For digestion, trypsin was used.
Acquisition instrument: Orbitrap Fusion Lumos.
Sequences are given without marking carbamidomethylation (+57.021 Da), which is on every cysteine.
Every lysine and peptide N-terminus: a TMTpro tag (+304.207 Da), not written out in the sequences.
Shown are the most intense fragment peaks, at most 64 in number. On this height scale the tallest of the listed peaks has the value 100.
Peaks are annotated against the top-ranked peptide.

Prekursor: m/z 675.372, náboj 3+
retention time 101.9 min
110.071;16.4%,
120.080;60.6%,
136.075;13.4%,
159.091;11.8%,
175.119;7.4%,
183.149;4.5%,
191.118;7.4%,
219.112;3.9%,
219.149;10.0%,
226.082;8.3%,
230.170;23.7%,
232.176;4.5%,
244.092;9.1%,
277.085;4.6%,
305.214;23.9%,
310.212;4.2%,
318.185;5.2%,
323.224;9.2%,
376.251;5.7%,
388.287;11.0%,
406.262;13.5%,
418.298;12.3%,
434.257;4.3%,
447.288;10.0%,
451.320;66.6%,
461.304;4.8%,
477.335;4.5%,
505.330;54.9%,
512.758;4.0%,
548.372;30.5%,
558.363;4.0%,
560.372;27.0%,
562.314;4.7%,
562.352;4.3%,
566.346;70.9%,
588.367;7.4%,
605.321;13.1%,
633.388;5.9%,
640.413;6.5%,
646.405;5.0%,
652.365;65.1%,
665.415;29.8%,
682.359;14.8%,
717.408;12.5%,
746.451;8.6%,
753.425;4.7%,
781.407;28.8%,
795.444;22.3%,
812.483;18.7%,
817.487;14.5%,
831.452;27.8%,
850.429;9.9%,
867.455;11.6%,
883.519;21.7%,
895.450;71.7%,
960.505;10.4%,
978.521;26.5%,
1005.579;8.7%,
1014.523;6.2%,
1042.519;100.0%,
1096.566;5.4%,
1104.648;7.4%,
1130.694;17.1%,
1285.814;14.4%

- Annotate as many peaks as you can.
  y(1) +K = 451.32 | y(2) +D = 566.35 | y(3) +V = 665.42 | y(4) +F = 812.48 | y(5) +A = 883.52 | b(1) +T = 406.26 | b(2) +V = 505.33 | b(3) +M[Oxidation] = 652.37 | b(4) +E = 781.41 | b(5) +N = 895.45 | b(6) +F = 1042.52 | b(3)-CH4SO = 588.37 | b(4)-CH4SO = 717.41 | b(5)-CH4SO = 831.45 | b(6)-CH4SO = 978.52 | a(2) = 477.34 | a(5) = 867.46 | a(6) = 1014.52 | internal AF-CO = 191.12 | internal AF = 219.11 | internal EN-H2O = 226.08 | internal EN = 244.09 | internal M[Oxidation]E = 277.09 | imm. F = 120.08 | whole tag = 305.21

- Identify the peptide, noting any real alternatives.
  {"TVM[Oxidation]ENFVAFVDK": "99%"}